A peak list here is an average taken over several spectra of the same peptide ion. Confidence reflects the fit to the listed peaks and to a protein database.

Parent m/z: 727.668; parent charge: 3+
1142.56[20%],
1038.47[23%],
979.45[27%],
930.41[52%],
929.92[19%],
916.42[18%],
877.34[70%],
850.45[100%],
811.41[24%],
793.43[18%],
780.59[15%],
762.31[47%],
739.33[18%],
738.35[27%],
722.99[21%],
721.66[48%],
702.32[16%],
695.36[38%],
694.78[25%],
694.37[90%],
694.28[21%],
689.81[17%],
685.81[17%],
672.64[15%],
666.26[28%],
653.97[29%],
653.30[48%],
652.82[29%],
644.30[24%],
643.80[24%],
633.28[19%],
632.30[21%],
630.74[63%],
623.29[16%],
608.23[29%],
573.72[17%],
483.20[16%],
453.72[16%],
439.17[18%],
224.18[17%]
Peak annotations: {"694.37": "y6", "793.43": "y7", "850.45": "y8", "652.82": "y13(2+)", "633.28": "b6", "762.31": "b7", "877.34": "b8", "439.17": "b8(2+)", "573.72": "b11(2+)", "630.74": "b12(2+)", "666.26": "b13(2+)", "694.78": "b14(2+)", "643.80": "y13-18(2+)", "644.30": "y13-17(2+)", "721.66": "precursor-18(3+)", "695.36": "y6 iso1"}
Peptide call: HGGFAYEDPGDNAGVGEFTLK
Conf.: high, 90%
Mods: none
Formula: C97H137N25O33
Calculated mass: 2179.9811 Da
Share of listed intensity explained: 55%

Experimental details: The sample was obtained from Zea mays. The spectra were recorded with CID fragmentation.